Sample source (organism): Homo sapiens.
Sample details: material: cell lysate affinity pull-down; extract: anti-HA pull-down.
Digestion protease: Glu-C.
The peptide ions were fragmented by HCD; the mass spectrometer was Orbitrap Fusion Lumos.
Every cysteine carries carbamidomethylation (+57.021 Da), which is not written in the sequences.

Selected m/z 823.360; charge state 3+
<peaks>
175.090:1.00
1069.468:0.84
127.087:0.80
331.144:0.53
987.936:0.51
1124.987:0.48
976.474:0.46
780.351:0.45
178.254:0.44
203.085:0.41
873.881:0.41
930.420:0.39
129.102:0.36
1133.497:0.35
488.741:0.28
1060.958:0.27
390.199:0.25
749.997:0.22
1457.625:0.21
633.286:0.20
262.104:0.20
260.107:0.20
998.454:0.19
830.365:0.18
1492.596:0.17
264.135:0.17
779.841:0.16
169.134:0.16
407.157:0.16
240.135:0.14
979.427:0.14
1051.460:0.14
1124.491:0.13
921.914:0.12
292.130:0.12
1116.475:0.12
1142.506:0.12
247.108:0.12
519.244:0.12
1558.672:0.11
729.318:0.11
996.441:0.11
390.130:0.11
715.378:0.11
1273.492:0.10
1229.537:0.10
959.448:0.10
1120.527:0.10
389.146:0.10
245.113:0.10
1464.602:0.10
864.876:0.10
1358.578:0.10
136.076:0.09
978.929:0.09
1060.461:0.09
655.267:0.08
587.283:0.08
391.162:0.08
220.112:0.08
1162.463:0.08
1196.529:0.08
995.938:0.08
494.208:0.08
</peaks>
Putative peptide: no peptide assigned
Measured neutral mass: 2467.058 Da